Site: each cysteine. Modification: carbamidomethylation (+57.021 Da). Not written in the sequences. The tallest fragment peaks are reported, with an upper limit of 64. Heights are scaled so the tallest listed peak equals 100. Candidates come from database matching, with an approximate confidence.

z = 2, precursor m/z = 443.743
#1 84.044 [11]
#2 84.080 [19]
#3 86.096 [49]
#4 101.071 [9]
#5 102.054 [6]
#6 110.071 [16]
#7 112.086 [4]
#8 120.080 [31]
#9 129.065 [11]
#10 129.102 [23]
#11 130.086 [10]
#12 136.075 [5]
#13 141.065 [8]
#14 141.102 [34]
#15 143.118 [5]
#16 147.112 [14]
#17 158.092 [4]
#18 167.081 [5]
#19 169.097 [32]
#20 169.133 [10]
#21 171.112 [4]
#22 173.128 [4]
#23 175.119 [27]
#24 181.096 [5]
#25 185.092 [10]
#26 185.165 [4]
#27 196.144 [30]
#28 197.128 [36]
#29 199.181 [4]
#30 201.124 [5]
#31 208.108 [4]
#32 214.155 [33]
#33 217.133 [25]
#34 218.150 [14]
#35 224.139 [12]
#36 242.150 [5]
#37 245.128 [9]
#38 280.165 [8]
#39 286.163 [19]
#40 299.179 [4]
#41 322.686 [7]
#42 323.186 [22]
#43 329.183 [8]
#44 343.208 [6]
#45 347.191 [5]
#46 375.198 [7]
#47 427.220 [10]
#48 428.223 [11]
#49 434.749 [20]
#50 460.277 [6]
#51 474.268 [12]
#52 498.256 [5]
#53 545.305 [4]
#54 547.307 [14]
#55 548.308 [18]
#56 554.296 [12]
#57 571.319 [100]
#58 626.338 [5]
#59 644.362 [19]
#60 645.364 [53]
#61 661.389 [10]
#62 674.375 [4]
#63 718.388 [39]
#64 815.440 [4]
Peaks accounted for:
y1 +R 175.119
y3 +AE 375.198
y4 +V 474.268
y5 +P 571.319
y5 2+ 286.163
y6 +F 718.388
y7 +P 815.440
b2 +AP 169.097
y1-NH3 158.092
y5-NH3 554.296
a2 141.102
Imm-E-H2O 84.044
Imm-E 102.054
Imm-R-NH3 112.086
Imm-F 120.080
Best candidate: APFPVAER (almost certain, 99%)
Monoisotopic mass: 885.4709 Da | Bond coverage: 6 of 7 | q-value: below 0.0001 | Source protein: Chorein N-terminal domain-containing protein (TGME49_291180, S8F0C5) | Position in protein: 1940-1947 | Neutral mass: 885.471 Da | Stretches of unproven order: A6-E7
Probable co-eluting peptide: QLPSLEAK (2+, m/z 443.26): y1 147.112, y2 218.150, b2 242.150, y3 347.191, y4 460.277, y5 547.307, y6 644.362

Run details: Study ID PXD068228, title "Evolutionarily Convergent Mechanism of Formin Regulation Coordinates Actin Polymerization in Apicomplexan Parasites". Biological source: Toxoplasma gondii ME49. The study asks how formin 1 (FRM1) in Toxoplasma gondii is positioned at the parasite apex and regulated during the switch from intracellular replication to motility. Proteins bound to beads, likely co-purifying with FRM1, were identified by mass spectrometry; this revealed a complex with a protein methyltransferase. Recorded for this sample: strain: ME49; extract: in-gel tryptic digest. The peptides result from digestion with trypsin. The instrument in this experiment was Orbitrap Eclipse.